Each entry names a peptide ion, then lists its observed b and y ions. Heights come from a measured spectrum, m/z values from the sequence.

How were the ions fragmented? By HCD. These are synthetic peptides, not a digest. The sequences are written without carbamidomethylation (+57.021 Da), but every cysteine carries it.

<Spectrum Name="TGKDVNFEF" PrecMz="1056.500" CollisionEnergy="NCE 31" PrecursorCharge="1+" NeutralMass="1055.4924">
<x>287.171 402.198 501.267 615.310 762.378 891.421 898.430</x>
<I>16 100 95 36 30 14 8</I>
<ann>"b3" "b4" "b5" "b6" "b7" "b8" "y7"</ann>
</Spectrum>

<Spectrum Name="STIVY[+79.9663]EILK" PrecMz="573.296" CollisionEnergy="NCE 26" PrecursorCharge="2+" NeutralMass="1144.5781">
<x>147.113 189.087 260.197 302.171 401.239 422.714 479.256 502.324 529.780 745.353 844.422 957.506</x>
<I>6 28 4 12 4 3 61 2 3 57 100 58</I>
<ann>"y1" "b2" "y2" "b3" "b4" "y6^2" "y7^2" "y4" "y8^2" "y5" "y6" "y7"</ann>
</Spectrum>

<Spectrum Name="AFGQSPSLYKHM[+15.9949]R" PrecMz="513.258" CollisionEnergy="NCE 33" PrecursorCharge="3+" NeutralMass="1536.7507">
<x>175.119 219.113 276.134 322.154 375.689 432.231 459.213 475.747 524.274 567.790 587.308 631.819 660.330 733.864 750.372 863.456 950.488 1047.540 1134.572</x>
<I>13 28 4 6 1 6 23 9 69 60 15 10 100 7 22 7 10 21 11</I>
<ann>"y1" "b2" "b3" "y2" "y5^2" "y6^2" "y3" "y7^2" "y8^2" "y9^2" "y4" "y10^2" "y11^2" "y12^2" "y5" "y6" "y7" "y8" "y9"</ann>
</Spectrum>

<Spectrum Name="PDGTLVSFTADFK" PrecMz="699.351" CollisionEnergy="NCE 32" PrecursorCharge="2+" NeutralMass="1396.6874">
<x>147.113 213.087 270.108 294.181 371.156 409.208 480.245 484.240 581.293 583.309 670.341 728.361 815.393 817.409 914.462 918.457 1027.546 1104.521 1128.594 1185.615 1300.642</x>
<I>17 43 37 61 40 20 17 30 24 19 4 21 100 2 79 1 40 10 9 36 36</I>
<ann>"y1" "b2" "b3" "y2" "b4" "y3" "y4" "b5" "y5" "b6" "b7" "y6" "y7" "b8" "y8" "b9" "y9" "b11" "y10" "y11" "y12"</ann>
</Spectrum>

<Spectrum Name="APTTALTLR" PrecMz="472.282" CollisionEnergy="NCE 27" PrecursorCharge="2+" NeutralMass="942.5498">
<x>169.097 175.119 270.145 288.203 337.713 371.193 388.237 389.251 436.764 442.230 502.335 573.372 674.420 775.467 872.520</x>
<I>25 3 9 3 3 5 3 12 100 3 24 31 38 49 4</I>
<ann>"b2" "y1" "b3" "y2" "y6^2" "b4" "y7^2" "y3" "y8^2" "b5" "y4" "y5" "y6" "y7" "y8"</ann>
</Spectrum>

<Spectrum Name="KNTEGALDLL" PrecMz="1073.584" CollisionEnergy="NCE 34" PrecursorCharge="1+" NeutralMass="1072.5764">
<x>243.145 245.186 344.193 360.213 473.235 530.257 601.294 714.378 730.398 829.405 831.446 942.489 945.489</x>
<I>36 6 19 2 29 13 54 59 3 100 2 33 1</I>
<ann>"b2" "y2" "b3" "y3" "b4" "b5" "b6" "b7" "y7" "b8" "y8" "b9" "y9"</ann>
</Spectrum>

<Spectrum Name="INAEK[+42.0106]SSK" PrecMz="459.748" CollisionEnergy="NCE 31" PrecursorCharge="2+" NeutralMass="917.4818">
<x>147.113 228.134 234.145 299.171 321.177 491.282 620.325 691.362 805.405</x>
<I>43 38 6 6 20 37 28 100 87</I>
<ann>"y1" "b2" "y2" "b3" "y3" "y4" "y5" "y6" "y7"</ann>
</Spectrum>

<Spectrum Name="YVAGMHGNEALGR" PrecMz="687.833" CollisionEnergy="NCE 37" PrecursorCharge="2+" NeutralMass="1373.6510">
<x>175.119 232.140 263.139 427.217 521.248 545.304 556.767 659.347 716.369 853.427 984.468 1041.489 1112.527</x>
<I>42 19 30 95 14 14 44 16 100 81 14 36 84</I>
<ann>"y1" "y2" "b2" "y8^2" "y10^2" "y5" "y11^2" "y6" "y7" "y8" "y9" "y10" "y11"</ann>
</Spectrum>

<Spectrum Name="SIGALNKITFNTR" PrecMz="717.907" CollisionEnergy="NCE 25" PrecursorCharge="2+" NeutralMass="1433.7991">
<x>175.119 201.123 258.145 329.182 390.210 442.266 497.277 537.278 553.819 589.338 617.849 638.326 674.391 684.404 751.410 797.488 879.505 898.536 993.548 1106.632 1177.669 1234.690</x>
<I>13 12 18 26 6 15 7 13 14 7 100 54 8 8 53 16 19 7 56 20 5 26</I>
<ann>"y1" "b2" "b3" "b4" "y3" "b5" "y8^2" "y4" "y9^2" "y10^2" "y11^2" "y5" "y12^2" "b7" "y6" "b8" "y7" "b9" "y8" "y9" "y10" "y11"</ann>
</Spectrum>

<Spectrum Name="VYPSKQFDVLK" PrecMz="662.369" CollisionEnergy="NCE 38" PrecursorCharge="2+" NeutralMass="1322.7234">
<x>147.113 260.197 263.139 359.265 439.261 474.292 482.777 531.303 612.835 621.361 749.419 877.514 964.546 1061.599</x>
<I>100 52 20 29 12 24 13 67 8 52 50 40 73 81</I>
<ann>"y1" "y2" "b2" "y3" "y7^2" "y4" "y8^2" "y9^2" "y10^2" "y5" "y6" "y7" "y8" "y9"</ann>
</Spectrum>

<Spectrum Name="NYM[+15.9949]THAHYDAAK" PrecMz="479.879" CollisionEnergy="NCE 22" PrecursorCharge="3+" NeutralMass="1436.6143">
<x>147.113 218.150 278.114 289.187 352.672 388.190 404.214 425.149 436.179 456.720 507.244 567.277 575.225 580.761 610.743 646.262 662.293 704.336 775.373</x>
<I>5 1 14 6 3 4 1 3 6 6 23 5 6 100 5 8 38 3 1</I>
<ann>"y1" "y2" "b2" "y3" "y6^2" "y7^2" "y4" "b3" "b7^2" "y8^2" "y9^2" "y5" "b9^2" "y10^2" "b10^2" "b11^2" "y11^2" "y6" "y7"</ann>
</Spectrum>

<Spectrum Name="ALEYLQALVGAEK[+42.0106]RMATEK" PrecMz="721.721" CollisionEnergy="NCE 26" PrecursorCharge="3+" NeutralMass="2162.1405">
<x>147.113 185.128 276.155 314.171 377.203 477.234 553.287 581.798 590.318 631.332 687.874 718.377 723.393 787.422 789.414 843.964 905.487 925.496 990.017 1034.530 1046.559 1162.589 1261.657 1374.741 1445.778</x>
<I>9 57 4 30 4 16 4 18 7 21 26 4 51 85 2 63 4 84 100 2 2 15 6 2 3</I>
<ann>"y1" "b2" "y2" "b3" "y3" "b4" "y9^2" "y10^2" "b5" "y11^2" "y12^2" "b6" "y13^2" "y14^2" "b7" "y15^2" "y7" "y16^2" "y17^2" "y8" "y18^2" "y10" "y11" "y12" "y13"</ann>
</Spectrum>

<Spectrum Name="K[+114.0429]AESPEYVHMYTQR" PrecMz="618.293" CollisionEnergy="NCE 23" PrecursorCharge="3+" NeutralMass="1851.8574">
<x>175.119 314.182 404.225 418.198 443.225 460.211 467.732 530.257 549.263 567.289 578.275 643.795 662.311 698.329 705.827 725.327 756.352 770.348 805.867 835.388 839.880 919.416 934.456 1018.484</x>
<I>5 31 6 39 21 4 7 9 15 24 29 11 44 39 56 6 12 100 48 33 4 16 6 21</I>
<ann>"y1" "b2" "y3" "y6^2" "b3" "b7^2" "y7^2" "b4" "y8^2" "y4" "b9^2" "b10^2" "y10^2" "y5" "y11^2" "b11^2" "b6" "y12^2" "y13^2" "y6" "b13^2" "b7" "y7" "b8"</ann>
</Spectrum>

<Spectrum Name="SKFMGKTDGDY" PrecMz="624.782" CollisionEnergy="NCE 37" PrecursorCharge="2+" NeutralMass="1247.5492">
<x>182.081 216.134 297.108 354.130 363.203 469.157 494.243 517.218 534.245 551.265 570.204 581.266 679.360 698.299 755.321 886.361 895.434 952.456 1033.430 1067.483</x>
<I>44 100 11 4 57 2 9 13 3 2 10 3 3 19 49 30 2 2 25 3</I>
<ann>"y1" "b2" "y2" "y3" "b3" "y4" "b4" "y9^2" "b10^2" "b5" "y5" "y10^2" "b6" "y6" "y7" "y8" "b8" "b9" "y9" "b10"</ann>
</Spectrum>